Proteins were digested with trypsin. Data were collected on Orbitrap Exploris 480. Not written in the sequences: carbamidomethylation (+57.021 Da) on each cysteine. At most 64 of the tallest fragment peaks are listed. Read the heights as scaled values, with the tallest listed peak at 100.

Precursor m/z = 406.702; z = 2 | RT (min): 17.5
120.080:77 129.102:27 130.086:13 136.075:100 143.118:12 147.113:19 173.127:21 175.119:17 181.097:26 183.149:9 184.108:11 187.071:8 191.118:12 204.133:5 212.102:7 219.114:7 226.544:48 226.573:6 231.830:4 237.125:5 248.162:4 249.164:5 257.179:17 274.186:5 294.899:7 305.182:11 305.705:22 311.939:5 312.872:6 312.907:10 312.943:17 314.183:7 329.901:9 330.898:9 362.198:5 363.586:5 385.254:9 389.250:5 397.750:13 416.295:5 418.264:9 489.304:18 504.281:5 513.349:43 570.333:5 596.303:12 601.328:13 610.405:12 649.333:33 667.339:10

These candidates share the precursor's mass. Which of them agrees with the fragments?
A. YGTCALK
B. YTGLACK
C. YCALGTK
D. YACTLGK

Answer: C
Match counts for b and y ions: 2 for A, 2 for B, 6 for C and 4 for D.

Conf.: 0.99
Peaks accounted for: 136.075 is imm Y; 649.333 is y6; 129.102 is y1-H2O; 147.113 is y1; 489.304 is y5; 130.086 is y1-NH3; 305.182 is y3; 418.264 is y4; 248.162 is y2